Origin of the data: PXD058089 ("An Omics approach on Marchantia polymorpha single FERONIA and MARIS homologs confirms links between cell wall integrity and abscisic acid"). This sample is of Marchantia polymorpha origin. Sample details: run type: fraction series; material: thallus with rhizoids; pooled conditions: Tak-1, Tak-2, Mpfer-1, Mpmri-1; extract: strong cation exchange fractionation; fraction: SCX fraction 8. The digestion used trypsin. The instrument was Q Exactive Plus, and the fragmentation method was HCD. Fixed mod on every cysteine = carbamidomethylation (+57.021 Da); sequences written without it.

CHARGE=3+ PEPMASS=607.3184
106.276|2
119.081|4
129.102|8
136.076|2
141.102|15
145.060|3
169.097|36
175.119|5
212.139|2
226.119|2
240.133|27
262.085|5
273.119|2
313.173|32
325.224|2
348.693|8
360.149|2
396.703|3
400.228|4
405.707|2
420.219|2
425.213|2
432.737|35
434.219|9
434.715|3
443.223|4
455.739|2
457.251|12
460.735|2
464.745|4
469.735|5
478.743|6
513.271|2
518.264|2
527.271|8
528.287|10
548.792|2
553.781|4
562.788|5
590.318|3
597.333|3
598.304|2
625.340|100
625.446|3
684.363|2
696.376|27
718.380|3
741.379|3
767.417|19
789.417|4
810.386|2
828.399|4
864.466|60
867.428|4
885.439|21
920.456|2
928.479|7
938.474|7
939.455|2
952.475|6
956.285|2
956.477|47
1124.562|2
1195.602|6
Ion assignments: 141.102 is internal AP-CO, 145.060 is internal GS, 169.097 is internal AP, 175.119 is y1, 226.119 is internal PQ, 240.133 is internal APA, 273.119 is internal GSGA, 313.173 is y6 2+, 325.224 is b3, 348.693 is y7 2+, 400.228 is y3, 405.707 is b10-H2O 2+, 432.737 is y9 2+, 434.219 is b11-H2O 2+, 434.715 is b11-NH3 2+, 443.223 is b11 2+, 457.251 is y4, 469.735 is b12-H2O 2+, 478.743 is b12 2+, 518.264 is b13-H2O 2+, 527.271 is b13 2+, 528.287 is y5, 553.781 is b14-H2O 2+, 562.788 is b14 2+, 597.333 is b7, 598.304 is b15 2+, 625.340 is y6, 684.363 is b8, 696.376 is y7, 767.417 is y8, 864.466 is y9, 867.428 is b11-H2O, 885.439 is b11, 928.479 is a12, 938.474 is b12-H2O, 939.455 is b12-NH3, 956.477 is b12, 1124.562 is b14, 1195.602 is b15
Suggested sequence: KPVGSGASGSGAPAAPAGPQR
Confidence: very strong, 99%
Mods: none | Molecular formula: C76H126N26O26 | Error: -0.2 ppm | Explained intensity: 88% | Backbone bonds with an ion: 12 of 20 | Protein's organism: Marchantia polymorpha | Observed mass: 1818.933 Da